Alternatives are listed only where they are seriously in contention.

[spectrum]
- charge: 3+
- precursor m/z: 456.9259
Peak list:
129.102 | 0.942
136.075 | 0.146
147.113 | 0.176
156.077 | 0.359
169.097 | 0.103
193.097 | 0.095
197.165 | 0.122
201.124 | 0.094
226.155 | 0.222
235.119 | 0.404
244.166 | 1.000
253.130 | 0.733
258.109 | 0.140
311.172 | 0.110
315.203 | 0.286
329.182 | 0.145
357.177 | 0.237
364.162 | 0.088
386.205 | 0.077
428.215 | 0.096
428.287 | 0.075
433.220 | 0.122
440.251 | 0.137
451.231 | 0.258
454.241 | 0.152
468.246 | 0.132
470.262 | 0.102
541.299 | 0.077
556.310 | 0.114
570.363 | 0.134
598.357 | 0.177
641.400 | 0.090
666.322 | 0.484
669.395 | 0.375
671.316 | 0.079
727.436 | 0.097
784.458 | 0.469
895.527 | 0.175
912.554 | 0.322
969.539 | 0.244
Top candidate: KIQSIKGYPTPH - good
Modified residues: none
Monoisotopic mass: 1367.7561 Da
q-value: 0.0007
Source protein: Ras GTPase-activating protein-binding protein gtbp-1 (gtbp-1, Q21351)
Location: 92-103
Taxon: Caenorhabditis elegans
Measured neutral mass: 1367.756 Da
Cleavage: one end was not made by the enzyme
Order not fixed by the main ion series: K1-I5, G7-Y8, P9-T10
Identified fragments: 136.075 [immonium Y], 156.077 [y_1], 235.119 [y_2-18], 253.130 [y_2], 311.172 [int IQS-18], 329.182 [int IQS], 433.220 [y_4-18], 440.251 [b_4-17], 451.231 [y_4], 570.363 [b_5], 671.316 [y_6]

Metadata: organism=Caenorhabditis elegans. The study asks whether the disordered C-terminal domain of the synaptonemal complex protein SYP-4 carries phosphorylation sites that regulate meiotic crossovers in C. elegans. HA-tagged SYP-4 was immunoprecipitated from meiotic nuclei of synchronised young adults (three biological replicates; two trypsin-digested, one chymotrypsin-digested) and analysed for phosphosites. There are no treatment or genotype comparisons. Experimental condition: strain: syp-4::ha(ie29); gfp::cosa-1(meIs8); genotype: HA-tagged SYP-4, GFP-tagged COSA-1; material: meiotic nuclei from germline; time: young adult (48 hours after L1); medium: peptone-enriched nematode growth medium with E. coli OP50; treatment: bait: anti-HA antibody (SYP-4::HA); extract: anti-HA immunoprecipitation, in-gel digestion. Enzyme used for proteolysis: chymotrypsin.